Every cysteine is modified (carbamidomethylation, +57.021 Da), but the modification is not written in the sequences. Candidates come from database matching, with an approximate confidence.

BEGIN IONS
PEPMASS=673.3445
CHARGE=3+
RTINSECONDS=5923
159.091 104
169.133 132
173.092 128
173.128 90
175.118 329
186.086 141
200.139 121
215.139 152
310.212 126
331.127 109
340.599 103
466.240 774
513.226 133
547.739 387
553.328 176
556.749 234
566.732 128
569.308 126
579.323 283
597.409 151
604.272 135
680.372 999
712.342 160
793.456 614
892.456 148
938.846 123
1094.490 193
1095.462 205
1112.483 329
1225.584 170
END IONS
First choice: VGICHQAGSDSLLTLGSFR [probable]
Mods: only the fixed ones; Molecular formula: C86H140N26O28S; Mass error: +3.2 ppm; Explained intensity: 62%; Cleavages seen: 7 of 18; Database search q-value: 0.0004; Neutral mass: 2017.012 Da; Order not fixed by the main ion series: V1-D10, G16-F18
What each peak is:
175.12  y(1)
215.14  internal-LT
331.13  internal-AGSD
466.24  y(4)
513.23  b(10)(2+)
547.74  b(11)-18(2+)
579.32  y(5)
680.37  y(6)
793.46  y(7)
1095.46  b(11)-17
1112.48  b(11)

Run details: Species: Arabidopsis thaliana. Peptides were generated by digestion with trypsin.